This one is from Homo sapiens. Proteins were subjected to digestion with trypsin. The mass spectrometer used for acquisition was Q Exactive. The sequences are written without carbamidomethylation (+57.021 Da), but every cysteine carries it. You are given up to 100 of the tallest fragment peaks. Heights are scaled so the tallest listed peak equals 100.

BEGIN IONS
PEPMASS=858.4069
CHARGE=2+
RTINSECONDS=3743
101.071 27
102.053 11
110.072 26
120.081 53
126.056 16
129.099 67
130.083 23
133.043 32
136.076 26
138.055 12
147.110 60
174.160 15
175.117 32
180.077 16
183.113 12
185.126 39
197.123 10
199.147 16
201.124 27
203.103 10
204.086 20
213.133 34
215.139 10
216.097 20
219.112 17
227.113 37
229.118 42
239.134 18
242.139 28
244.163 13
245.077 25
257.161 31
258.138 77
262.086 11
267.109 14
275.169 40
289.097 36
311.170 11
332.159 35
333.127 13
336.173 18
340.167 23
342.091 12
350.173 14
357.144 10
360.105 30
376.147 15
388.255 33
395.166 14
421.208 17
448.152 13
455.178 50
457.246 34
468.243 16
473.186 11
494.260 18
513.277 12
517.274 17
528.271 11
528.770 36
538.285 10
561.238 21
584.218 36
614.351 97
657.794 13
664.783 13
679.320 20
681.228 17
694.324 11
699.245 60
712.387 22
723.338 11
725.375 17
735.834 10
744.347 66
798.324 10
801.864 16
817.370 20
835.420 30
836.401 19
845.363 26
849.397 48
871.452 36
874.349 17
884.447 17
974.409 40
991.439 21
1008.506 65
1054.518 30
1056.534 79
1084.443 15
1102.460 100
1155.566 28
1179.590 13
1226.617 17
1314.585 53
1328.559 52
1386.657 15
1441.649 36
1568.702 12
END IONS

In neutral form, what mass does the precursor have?
(m/z − 1.00728) × 2 = 1714.799 Da.

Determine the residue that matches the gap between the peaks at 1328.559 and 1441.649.
The residue matching the gap of 113.090 is leucine or isoleucine (L/I), residue mass 113.084.

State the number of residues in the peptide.
Length: 14 residues.

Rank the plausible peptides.
LDTCAFHEQPELQK
Probability: 99%

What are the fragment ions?
101.071 immonium Q; 110.072 immonium H; 120.081 immonium F; 133.043 immonium C(cam); 147.110 y1; 201.124 a2; 229.118 b2; 257.161 y2-H2O; 275.169 y2; 388.255 y3; 395.166 internal HEQ; 448.152 internal DTCA; 468.243 internal QPEL; 561.238 b5; 614.351 y5; 664.783 b11^2; 725.375 y6-NH3; 735.834 y12-NH3^2; 744.347 y12^2; 801.864 y13^2; 817.370 a7; 845.363 b7; 849.397 p-H2O^2; 871.452 y7; 974.409 b8; 1008.506 y8; 1084.443 b9-H2O; 1102.460 b9; 1155.566 y9; 1226.617 y10; 1328.559 b11; 1386.657 y11; 1441.649 b12

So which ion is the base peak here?
m/z 1102.460: b9, the first 9 residues (LDTCAFHEQ), charge 1+.

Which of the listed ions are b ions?
b2, b5, b7, b8, b9, b11 and b12.